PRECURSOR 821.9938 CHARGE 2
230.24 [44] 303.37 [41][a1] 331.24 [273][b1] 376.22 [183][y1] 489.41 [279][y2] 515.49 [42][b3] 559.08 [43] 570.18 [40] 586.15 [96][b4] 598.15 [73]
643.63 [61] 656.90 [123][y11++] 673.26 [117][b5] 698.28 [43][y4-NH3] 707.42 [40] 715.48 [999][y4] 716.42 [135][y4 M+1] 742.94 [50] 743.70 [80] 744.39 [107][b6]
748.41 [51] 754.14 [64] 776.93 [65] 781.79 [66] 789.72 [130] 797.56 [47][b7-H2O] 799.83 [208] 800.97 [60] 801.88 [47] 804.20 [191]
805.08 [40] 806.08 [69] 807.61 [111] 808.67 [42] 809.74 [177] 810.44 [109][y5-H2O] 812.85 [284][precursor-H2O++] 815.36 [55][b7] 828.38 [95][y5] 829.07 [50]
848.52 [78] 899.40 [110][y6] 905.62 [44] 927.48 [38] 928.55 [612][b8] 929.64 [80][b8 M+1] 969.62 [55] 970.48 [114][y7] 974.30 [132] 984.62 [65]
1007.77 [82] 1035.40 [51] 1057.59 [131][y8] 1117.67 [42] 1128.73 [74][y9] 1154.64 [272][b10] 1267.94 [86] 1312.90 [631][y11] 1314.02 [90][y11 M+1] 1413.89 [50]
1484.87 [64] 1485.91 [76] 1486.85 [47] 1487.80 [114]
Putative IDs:
  [+229.1629]-TPSASAALPELK[+229.1629] (confidence 0.99)
PTMs: a TMT 6/10/11-plex tag on the N-terminus and a TMT 6/10/11-plex tag on K12
Chemical formula: C68[13C]8H129N15[15N]2O22
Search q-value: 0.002
Protein: Nicotinamide/nicotinic acid mononucleotide adenylyltransferase 3 (Nmnat3, Q99JR6)
Species: Mus musculus
Neutral mass: 1641.973 Da
Order not fixed by the main ion series: P2-S3, P9-E10

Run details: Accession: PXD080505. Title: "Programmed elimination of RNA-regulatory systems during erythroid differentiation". Organisms in this study: Homo sapiens and Mus musculus. Recorded for this sample: material: sorted blood reticulocytes; method: TMT multiplexed, SPS-MS3 with FAIMS; fraction: BPRP fraction 07. Digestion enzyme: trypsin. The experiment used CID for fragmentation. Expect fragment mass errors of up to 0.5 m/z.